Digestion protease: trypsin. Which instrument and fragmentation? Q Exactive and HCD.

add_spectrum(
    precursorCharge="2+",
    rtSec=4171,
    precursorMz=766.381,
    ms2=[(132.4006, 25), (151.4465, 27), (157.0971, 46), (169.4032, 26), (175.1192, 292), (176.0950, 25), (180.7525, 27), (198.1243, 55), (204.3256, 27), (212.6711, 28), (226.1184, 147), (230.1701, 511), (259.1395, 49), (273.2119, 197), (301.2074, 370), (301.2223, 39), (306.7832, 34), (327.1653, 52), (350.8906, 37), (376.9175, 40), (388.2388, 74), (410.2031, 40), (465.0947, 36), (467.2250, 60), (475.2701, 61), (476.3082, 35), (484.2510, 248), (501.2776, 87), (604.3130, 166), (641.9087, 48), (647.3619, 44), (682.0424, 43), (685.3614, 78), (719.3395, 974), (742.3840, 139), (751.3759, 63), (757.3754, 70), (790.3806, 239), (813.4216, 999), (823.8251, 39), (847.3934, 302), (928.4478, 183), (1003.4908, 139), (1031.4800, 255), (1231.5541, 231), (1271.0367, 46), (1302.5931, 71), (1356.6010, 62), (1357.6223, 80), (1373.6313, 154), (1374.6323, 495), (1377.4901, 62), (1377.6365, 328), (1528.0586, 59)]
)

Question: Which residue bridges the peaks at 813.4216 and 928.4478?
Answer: The step is 115.0262; aspartate (D) has residue mass 115.0269 and matches it.

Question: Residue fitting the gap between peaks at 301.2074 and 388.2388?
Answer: They sit 87.0314 apart, and that matches serine (S) (residue mass 87.0320).

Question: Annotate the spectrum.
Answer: 175.1192 [y1]; 501.2776 [y4]; 685.3614 [y6]; 742.3840 [y7]; 813.4216 [y8]; 928.4478 [y9]; 1231.5541 [y12]; 301.2074 [b1]; 388.2388 [b2]; 475.2701 [b3]; 604.3130 [b4]; 719.3395 [b5]; 790.3806 [b6]; 847.3934 [b7]; 1031.4800 [b9]; 259.1395 [y2-NH3]; 484.2510 [y4-NH3]; 273.2119 [a1]; 1003.4908 [a9]; 757.3754 [p-H2O^2]; 198.1243 [int(PQ-CO)]; 226.1184 [int(PQ)]; 327.1653 [int(PQT)]; 410.2031 [int(PSPQ)]; 230.1701 [intact tag]

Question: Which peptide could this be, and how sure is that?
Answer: (+229.16)-ASSEDAGPSPQTR [99%]

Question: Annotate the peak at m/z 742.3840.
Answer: The ion at m/z 742.3840 is y7, corresponding to the last 7 residues (GPSPQTR), charge 1+.

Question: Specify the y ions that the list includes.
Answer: y1, y4, y6, y7, y8, y9 and y12.

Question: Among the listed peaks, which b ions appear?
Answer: b1, b2, b3, b4, b5, b6, b7 and b9.